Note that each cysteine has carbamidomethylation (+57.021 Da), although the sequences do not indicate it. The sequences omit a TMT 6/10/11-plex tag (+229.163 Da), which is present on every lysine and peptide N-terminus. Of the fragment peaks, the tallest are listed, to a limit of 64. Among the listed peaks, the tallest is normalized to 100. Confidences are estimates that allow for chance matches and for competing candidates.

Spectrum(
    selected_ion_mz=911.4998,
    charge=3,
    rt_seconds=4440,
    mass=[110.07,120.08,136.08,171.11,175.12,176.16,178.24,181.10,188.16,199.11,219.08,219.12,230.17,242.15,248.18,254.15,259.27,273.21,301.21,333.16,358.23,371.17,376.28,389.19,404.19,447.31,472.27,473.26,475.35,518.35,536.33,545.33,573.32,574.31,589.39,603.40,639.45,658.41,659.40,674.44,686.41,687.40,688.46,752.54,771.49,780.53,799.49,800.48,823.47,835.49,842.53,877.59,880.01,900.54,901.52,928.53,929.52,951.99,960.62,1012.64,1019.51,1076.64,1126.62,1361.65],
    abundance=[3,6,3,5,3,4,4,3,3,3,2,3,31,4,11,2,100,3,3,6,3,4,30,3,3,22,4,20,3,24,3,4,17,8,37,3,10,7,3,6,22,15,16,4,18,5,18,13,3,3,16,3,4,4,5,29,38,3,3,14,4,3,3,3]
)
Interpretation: AGDTIIEPTSGNTGIGLAM(ox)VAAAK (prob. 98%)
Modified residues: oxidation on M19
Molecular formula: C112[13C]8H204N28[15N]2O39S
Explained intensity: 47%
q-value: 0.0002
Measured neutral mass: 2731.478 Da
Stretches of unproven order: I6-E7, P8-I15, G16-A18
Identified fragments:
- 376.28: y(1)
- 447.31: y(2)
- 518.35: y(3)
- 589.39: y(4)
- 688.46: y(5)
- 835.49: y(6)
- 1076.64: y(9)
- 301.21: b(1)
- 358.23: b(2)
- 473.26: b(3)
- 574.31: b(4)
- 687.40: b(5)
- 929.52: b(7)
- 771.49: y(6)-CH4SO
- 842.53: y(7)-CH4SO
- 1012.64: y(9)-CH4SO
- 273.21: a(1)
- 901.52: a(7)
- 242.15: GLA internal
- 389.19: GLAM(ox) internal
- 230.17: tag ion

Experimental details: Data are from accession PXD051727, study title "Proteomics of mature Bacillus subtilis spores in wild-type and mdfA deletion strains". Origin (species): Bacillus subtilis PY79. Experimental condition: strain: PY79; material: mature spores; extract: high pH reversed-phase peptide fraction; fraction: 4. Enzyme: trypsin. The instrument in this experiment was Orbitrap Fusion.